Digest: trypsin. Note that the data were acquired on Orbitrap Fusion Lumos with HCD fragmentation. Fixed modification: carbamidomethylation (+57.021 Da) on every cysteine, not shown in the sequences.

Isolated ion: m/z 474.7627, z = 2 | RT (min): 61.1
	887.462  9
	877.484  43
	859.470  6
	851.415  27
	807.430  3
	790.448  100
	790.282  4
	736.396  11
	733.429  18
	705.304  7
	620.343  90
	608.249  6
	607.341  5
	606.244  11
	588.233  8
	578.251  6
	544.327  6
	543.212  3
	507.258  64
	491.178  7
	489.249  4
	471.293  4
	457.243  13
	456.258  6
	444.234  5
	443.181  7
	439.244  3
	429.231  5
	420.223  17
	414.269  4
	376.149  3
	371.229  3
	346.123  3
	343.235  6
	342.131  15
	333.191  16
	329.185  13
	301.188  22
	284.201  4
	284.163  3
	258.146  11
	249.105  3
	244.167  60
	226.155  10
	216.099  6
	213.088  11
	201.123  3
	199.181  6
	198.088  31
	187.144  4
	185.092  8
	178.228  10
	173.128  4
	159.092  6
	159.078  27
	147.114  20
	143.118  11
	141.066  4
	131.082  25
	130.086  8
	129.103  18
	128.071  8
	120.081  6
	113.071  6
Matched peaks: y1-H2O+ = 129.10, y1-NH3+ = 130.09, a2+ = 131.08, b2-H2O+ = 141.07, y1+ = 147.11, b2+ = 159.08, immonium W = 159.09, internal LS-CO = 173.13, b3-H2O+ = 198.09, internal LS = 201.12, b3+ = 216.10, internal SGL = 258.15, a4+ = 301.19, b4+ = 329.19, y2+ = 333.19, internal SGLL = 371.23, y3+ = 420.22, y8++ = 439.24, y4-H2O+ = 489.25, y4+ = 507.26, y5+ = 620.34, y6+ = 733.43, y7+ = 790.45, y8-H2O+ = 859.47, y8+ = 877.48
Ranking:
1. ASGLLSSWK - very strong, 99%
Modifications: none; Elemental formula: C43H69N11O13; Monoisotopic mass: 947.5076 Da; Mass error: +3.4 ppm; Share of listed intensity explained: 63%; Backbone bonds with an ion: 8 of 8; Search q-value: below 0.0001; Precursor neutral mass: 947.511 Da; Order not fixed by the main ion series: none